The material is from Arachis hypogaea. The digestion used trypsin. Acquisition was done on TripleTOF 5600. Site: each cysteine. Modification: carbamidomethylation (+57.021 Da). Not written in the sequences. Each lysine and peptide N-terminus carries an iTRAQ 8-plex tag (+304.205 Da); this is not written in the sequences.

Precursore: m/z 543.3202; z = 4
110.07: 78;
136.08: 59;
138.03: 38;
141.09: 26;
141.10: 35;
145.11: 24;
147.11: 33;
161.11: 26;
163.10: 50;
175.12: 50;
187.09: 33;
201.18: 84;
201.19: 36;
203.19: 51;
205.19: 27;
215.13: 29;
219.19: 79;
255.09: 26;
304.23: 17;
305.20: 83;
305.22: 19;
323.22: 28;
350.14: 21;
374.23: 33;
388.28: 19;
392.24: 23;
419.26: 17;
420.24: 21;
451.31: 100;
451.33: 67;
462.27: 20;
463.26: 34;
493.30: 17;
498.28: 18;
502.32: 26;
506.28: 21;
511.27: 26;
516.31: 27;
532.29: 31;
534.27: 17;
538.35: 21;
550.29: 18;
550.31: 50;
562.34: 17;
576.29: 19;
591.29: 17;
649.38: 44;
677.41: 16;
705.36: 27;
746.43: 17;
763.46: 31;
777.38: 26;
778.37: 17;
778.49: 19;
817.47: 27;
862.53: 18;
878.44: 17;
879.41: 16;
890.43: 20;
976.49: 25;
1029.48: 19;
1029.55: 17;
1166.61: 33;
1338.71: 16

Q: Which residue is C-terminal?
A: Lysine, written K.

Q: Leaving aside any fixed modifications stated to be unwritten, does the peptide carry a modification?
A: Nope.

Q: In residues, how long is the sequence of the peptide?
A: The peptide is 15 residues long.

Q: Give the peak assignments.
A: 451.31 is y1 +K | 778.49 is y4 +EVV | 677.41 is y9^2+ | 392.24 is b1 +S | 493.30 is b2 +T | 550.31 is b3 +G | 746.43 is b5 +PV | 817.47 is b6 +A | 1029.55 is b8 +PD | 1166.61 is b9 +H | 532.29 is b3-18 | 350.14 is int. PDH | 110.07 is imm. H

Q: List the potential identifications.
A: STGPVAPDHLIEVVK
Estimated probability: 99%
Not ruled out: nothing close

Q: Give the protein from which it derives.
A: Inositol-1-monophosphatase (Ahy_B03g066265, A0A445A3U1), residues 72 to 86 (not unique: other genes encoding it, 1).

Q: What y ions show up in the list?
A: y1, y4 and y9.

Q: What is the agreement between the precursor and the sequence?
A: theoretical_mz=543.3227; error=-4.7 ppm.

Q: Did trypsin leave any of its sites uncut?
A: No site was missed.